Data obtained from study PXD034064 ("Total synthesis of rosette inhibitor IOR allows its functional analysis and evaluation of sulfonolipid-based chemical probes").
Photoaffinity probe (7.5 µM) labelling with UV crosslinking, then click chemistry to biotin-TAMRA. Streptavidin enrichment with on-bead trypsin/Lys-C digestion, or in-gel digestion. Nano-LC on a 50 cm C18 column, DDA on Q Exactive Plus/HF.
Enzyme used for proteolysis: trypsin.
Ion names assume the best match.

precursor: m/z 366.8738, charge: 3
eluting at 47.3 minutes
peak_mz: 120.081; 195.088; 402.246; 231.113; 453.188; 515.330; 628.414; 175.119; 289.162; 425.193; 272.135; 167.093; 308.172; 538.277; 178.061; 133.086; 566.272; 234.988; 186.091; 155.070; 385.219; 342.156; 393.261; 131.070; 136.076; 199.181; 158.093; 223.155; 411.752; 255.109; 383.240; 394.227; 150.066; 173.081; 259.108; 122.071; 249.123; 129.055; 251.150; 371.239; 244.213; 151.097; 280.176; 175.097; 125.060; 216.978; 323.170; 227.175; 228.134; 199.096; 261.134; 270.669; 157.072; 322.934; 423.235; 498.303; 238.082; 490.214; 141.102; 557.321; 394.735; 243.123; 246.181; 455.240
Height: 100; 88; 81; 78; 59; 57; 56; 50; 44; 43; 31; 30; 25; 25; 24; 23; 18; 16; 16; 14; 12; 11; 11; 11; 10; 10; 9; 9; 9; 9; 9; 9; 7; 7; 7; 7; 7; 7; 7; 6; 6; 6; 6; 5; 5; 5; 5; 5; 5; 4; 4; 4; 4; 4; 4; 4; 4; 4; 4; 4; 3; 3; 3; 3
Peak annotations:
120.08 → imm F
158.09 → y1-NH3
167.09 → internal GH-CO
175.12 → y1
195.09 → internal GH
199.18 → internal II-CO
223.16 → internal HI-CO
227.18 → internal II
228.13 → internal LN
249.12 → a2
251.15 → internal HI
259.11 → b2-H2O
272.14 → y2-NH3
289.16 → y2
308.17 → internal GHI
342.16 → internal FGH
383.24 → y6++
385.22 → y3-NH3
402.25 → y3
411.75 → y7++
453.19 → b4-H2O
455.24 → internal FGHI
498.30 → y4-NH3
515.33 → y4
566.27 → b5-H2O
628.41 → y5
Possible sequences:
1) EFGHIILNR (0.99)
Molecular formula: C50H79N15O13; Calculated monoisotopic mass: 1097.5982 Da; Error: +1.3 ppm; Explained intensity: 64%; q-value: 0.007; Protein: Staphylococcal nuclease domain-containing protein 1 (PTSG_03616, F2U638); Location: 91-99; Measured neutral mass: 1097.600 Da; Residues the ladder does not order: E1-F2